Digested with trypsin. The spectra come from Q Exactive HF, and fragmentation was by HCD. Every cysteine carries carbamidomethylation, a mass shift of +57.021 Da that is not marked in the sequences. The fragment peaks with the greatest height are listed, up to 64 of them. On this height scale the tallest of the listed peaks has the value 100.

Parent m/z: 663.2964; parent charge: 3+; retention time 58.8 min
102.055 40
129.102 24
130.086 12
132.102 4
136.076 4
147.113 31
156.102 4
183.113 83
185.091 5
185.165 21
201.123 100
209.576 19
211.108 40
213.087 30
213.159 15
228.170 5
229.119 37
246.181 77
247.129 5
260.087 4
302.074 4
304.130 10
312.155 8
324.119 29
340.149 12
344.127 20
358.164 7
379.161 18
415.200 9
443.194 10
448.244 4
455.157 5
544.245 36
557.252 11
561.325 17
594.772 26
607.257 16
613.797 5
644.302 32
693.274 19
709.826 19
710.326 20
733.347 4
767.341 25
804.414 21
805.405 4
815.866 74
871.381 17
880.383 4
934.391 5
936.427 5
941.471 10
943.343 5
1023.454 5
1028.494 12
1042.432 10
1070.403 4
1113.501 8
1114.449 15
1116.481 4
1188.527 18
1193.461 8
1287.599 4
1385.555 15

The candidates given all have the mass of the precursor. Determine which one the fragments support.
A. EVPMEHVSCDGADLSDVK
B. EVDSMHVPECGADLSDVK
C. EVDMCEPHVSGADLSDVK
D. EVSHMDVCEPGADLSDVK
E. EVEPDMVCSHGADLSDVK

E, peptide EVEPDMVCSHGADLSDVK. Per candidate, the matched b and y ions number 7 for A, 7 for B, 7 for C, 7 for D and 17 for E.

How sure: secure
Labelled peaks:
  102.055 a1
  129.102 y1-H2O
  130.086 y1-NH3
  147.113 y1
  185.091 int(PD-CO)
  201.123 a2
  211.108 b2-H2O
  213.087 int(PD)
  228.170 y2-H2O
  229.119 b2
  246.181 y2
  340.149 b3-H2O
  344.127 int(PDM)
  358.164 b3
  443.194 int(PDMV)
  448.244 y4
  544.245 y15^3
  561.325 y5
  594.772 y11^2
  644.302 y12^2
  709.826 y13^2
  710.326 y13^2+i
  767.341 y14^2
  804.414 y8
  815.866 y15^2
  871.381 y16-H2O^2
  880.383 y16^2
  941.471 y9
  1028.494 y10
  1188.527 y11
  1287.599 y12